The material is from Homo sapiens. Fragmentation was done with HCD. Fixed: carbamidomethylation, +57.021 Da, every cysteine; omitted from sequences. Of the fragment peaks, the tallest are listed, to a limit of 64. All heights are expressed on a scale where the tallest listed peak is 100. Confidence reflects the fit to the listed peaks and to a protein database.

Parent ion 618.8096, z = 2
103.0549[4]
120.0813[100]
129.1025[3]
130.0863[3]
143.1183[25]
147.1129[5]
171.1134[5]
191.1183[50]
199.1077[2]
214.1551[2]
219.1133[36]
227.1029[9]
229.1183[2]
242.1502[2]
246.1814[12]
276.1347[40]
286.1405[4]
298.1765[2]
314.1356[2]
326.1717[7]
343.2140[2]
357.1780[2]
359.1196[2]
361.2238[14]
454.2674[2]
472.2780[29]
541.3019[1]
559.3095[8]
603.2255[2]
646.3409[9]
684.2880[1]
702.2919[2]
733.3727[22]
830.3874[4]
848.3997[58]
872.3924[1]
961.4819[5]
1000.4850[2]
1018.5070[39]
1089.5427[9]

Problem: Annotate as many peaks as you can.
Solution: 147.1129 = y1 +K | 246.1814 = y2 +V | 472.2780 = y4 +PE | 559.3095 = y5 +S | 646.3409 = y6 +S | 733.3727 = y7 +S | 848.3997 = y8 +D | 961.4819 = y9 +I | 1018.5070 = y10 +G | 1089.5427 = y11 +A | 219.1133 = b2 +FA | 276.1347 = b3 +G | 129.1025 = y1-H2O | 130.0863 = y1-NH3 | 454.2674 = y4-H2O | 541.3019 = y5-H2O | 830.3874 = y8-H2O | 191.1183 = a2 | 143.1183 = internal-GI-CO | 171.1134 = internal-GI | 199.1077 = internal-PE-CO | 227.1029 = internal-PE | 229.1183 = internal-ID | 242.1502 = internal-AGI | 286.1405 = internal-GID | 314.1356 = internal-SPE | 326.1717 = internal-PEV | 357.1780 = internal-AGID | 120.0813 = imm F

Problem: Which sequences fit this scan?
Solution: FAGIDSSSPEVK
Conf.: 99%

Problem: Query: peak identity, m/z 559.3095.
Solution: m/z 559.3095 corresponds to y5, i.e. the last 5 residues (SPEVK), charge 1+.

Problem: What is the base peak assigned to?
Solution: The identity of the m/z 120.0813 peak is imm F: the immonium ion of phenylalanine.

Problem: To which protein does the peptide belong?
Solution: Poly(rC)-binding protein 1 (PCBP1, Q15365), residues 257 to 268.